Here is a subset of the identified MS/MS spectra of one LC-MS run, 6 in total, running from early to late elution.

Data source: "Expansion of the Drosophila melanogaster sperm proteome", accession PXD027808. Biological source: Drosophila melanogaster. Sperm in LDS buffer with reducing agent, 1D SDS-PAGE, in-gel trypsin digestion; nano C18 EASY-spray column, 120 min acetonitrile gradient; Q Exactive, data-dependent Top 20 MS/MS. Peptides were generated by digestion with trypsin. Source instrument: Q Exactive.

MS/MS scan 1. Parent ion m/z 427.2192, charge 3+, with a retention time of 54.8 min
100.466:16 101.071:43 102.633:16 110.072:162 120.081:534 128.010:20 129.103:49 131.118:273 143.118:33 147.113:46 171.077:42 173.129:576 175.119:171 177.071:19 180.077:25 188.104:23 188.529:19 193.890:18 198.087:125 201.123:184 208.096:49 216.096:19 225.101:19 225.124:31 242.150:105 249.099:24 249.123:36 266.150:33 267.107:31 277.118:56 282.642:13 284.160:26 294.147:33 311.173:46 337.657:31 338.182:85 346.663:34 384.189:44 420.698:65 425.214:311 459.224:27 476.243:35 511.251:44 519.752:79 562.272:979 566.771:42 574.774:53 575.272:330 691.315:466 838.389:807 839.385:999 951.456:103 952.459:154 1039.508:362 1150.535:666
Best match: IQSIFEHSYR [near certain]
Fragment ions: 101.071 [Imm-Q]; 110.072 [Imm-H]; 120.081 [Imm-F]; 173.129 [SI-CO internal]; 175.119 [y1]; 188.104 [QS-CO internal]; 198.087 [QS-H2O internal]; 201.123 [SI internal]; 216.096 [QS internal]; 225.124 [b2-NH3]; 242.150 [b2]; 249.099 [EH-H2O internal]; 249.123 [FE-CO internal]; 267.107 [EH internal]; 277.118 [FE internal]; 311.173 [b3-H2O]; 338.182 [y2]; 425.214 [y3]; 476.243 [y7^2+]; 519.752 [y8^2+]; 562.272 [y4]; 574.774 [y9-H2O^2+]; 575.272 [y9-NH3^2+]; 691.315 [y5]; 838.389 [y6]; 951.456 [y7]

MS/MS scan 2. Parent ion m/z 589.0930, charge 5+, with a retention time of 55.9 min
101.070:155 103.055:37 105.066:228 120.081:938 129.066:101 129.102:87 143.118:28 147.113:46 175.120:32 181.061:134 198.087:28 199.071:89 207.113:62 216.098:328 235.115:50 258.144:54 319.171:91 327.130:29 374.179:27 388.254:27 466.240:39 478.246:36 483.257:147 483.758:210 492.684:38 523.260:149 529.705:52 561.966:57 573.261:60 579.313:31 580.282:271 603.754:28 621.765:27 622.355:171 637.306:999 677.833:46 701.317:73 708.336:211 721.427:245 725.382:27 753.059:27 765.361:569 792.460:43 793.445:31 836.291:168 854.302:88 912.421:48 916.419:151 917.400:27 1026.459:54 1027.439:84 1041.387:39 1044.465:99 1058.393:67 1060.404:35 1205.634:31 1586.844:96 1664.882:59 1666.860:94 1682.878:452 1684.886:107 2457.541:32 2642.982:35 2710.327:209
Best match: SQQSQQSDRVDPHDKPSQTAVSFLQK [very likely]
Fragment ions: 101.070 [Imm-Q]; 120.081 [Imm-F]; 129.102 [y1-H2O]; 147.113 [y1]; 198.087 [b2-H2O]; 199.071 [b2-NH3]; 216.098 [b2]; 258.144 [y2-NH3]; 327.130 [b3-NH3]; 388.254 [y3]; 621.765 [b11-NH3^2+]; 622.355 [y5]; 721.427 [y6]; 792.460 [y7]; 1027.439 [b9-H2O]; 1205.634 [y11]; 1664.882 [y15-H2O]; 1682.878 [y15]
Probable co-eluting peptide: FSSC(+57.02)GGGGGSFGAGGGFGSR, 3+, precursor 589.25. Ions: 175.120 [y1]; 319.171 [y3]; 466.240 [y4]; 523.260 [y5]; 580.282 [y6]; 637.306 [y7]; 708.336 [y8]; 765.361 [y9]; 854.302 [b10]; 1058.393 [b12]

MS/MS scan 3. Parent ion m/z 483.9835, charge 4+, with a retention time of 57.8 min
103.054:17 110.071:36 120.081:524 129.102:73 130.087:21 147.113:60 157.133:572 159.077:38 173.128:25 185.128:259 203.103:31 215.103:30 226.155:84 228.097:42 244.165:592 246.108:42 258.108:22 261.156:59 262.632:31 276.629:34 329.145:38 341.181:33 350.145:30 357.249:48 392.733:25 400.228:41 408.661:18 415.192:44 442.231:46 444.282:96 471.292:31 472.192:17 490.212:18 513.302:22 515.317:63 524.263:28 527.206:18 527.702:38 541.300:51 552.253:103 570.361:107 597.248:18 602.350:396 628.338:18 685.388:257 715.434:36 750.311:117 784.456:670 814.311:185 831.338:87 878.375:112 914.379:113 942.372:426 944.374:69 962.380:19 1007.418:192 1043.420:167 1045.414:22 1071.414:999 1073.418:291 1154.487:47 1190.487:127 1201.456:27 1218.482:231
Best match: REEHM(+15.99)DQEFISASLPK [near certain]
Fragment ions: 110.071 [Imm-H]; 120.081 [Imm-F]; 129.102 [y1-H2O]; 130.087 [y1-NH3]; 147.113 [y1]; 159.077 [SA internal]; 226.155 [y2-H2O]; 228.097 [SAS-H2O internal]; 244.165 [y2]; 246.108 [SAS internal]; 258.108 [QE internal]; 276.629 [b4^2+]; 350.145 [b5^2+]; 357.249 [y3]; 415.192 [b3]; 444.282 [y4]; 515.317 [y5]; 527.206 [b8-H2O^2+]; 527.702 [b8-NH3^2+]; 552.253 [b4]; 602.350 [y6]; 715.434 [y7]; 750.311 [b6-CH4SO]; 814.311 [b6]; 878.375 [b7-CH4SO]; 914.379 [a7]; 942.372 [b7]; 1007.418 [b8-CH4SO]; 1043.420 [a8]; 1071.414 [b8]; 1154.487 [b9-CH4SO]; 1190.487 [a9]; 1201.456 [b9-NH3]; 1218.482 [b9]
Probable co-eluting peptide: AIVDVNLPK, 2+, precursor 484.79. Ions: 185.128 [b2]; 471.292 [y4]; 570.361 [y5]; 685.388 [y6]; 784.456 [y7]

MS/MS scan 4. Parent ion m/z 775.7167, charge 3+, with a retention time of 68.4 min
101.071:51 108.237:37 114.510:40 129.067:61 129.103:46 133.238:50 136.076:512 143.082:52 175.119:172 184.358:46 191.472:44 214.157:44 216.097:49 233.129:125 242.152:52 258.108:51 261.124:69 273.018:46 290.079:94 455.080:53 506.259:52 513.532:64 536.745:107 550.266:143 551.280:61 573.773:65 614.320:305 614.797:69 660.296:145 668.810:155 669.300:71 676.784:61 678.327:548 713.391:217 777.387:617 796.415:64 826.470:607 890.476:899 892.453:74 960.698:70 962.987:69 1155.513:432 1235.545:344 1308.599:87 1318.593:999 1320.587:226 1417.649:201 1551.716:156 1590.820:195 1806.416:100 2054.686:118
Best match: YPTLYHQSMNTVLVQEM(+15.99)VR [very likely]
Fragment ions: 101.071 [Imm-Q]; 136.076 [Imm-Y]; 175.119 [y1]; 216.097 [QS internal]; 233.129 [a2]; 258.108 [QE internal]; 261.124 [b2]; 550.266 [y4]; 660.296 [b11-NH3^2+]; 668.810 [b11^2+]; 678.327 [y5]; 713.391 [y6-CH4SO]; 777.387 [y6]; 890.476 [y7]; 1235.545 [b10]; 1318.593 [b11-H2O]; 1417.649 [b12-H2O]

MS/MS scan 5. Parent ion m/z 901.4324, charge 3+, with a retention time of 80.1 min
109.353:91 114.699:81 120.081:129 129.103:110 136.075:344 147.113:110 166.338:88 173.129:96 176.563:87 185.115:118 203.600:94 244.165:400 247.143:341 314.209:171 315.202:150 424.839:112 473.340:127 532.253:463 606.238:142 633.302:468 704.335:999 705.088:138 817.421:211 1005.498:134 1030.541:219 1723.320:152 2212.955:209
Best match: IVTLNDGYEISYDEC(+57.02)LIATGC(+57.02)APK [very likely]
Fragment ions: 129.103 [y1-H2O]; 136.075 [Imm-Y]; 147.113 [y1]; 244.165 [y2]; 314.209 [b3]; 315.202 [y3]; 532.253 [y5]; 633.302 [y6]; 704.335 [y7]; 817.421 [y8]

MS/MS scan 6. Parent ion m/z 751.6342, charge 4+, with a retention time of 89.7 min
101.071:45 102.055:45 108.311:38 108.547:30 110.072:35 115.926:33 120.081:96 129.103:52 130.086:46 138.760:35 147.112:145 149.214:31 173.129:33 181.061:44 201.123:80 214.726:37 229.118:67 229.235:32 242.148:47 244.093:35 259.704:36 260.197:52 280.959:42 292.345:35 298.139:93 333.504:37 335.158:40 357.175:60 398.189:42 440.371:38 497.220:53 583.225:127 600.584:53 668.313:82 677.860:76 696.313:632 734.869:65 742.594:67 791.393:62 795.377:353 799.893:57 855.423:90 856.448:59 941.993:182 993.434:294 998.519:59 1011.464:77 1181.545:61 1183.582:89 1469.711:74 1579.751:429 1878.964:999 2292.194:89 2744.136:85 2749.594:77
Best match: HMEQGIVESIGLIQDIGDVSHENELLK [very likely]
Fragment ions: 101.071 [Imm-Q]; 102.055 [Imm-E]; 110.072 [Imm-H]; 129.103 [y1-H2O]; 130.086 [y1-NH3]; 147.112 [y1]; 173.129 [SI-CO internal]; 201.123 [SI internal]; 229.118 [VE internal]; 242.148 [IQ internal]; 244.093 [QD internal]; 260.197 [y2]; 357.175 [IQD internal]; 398.189 [b7^2+]; 497.220 [b9-H2O^2+]; 583.225 [b5]; 668.313 [a6]; 696.313 [b6]; 734.869 [y13^2+]; 795.377 [b7]; 855.423 [y15^2+]; 993.434 [b9-H2O]; 1011.464 [b9]; 1181.545 [b11]; 1183.582 [y10]; 1579.751 [y14-NH3]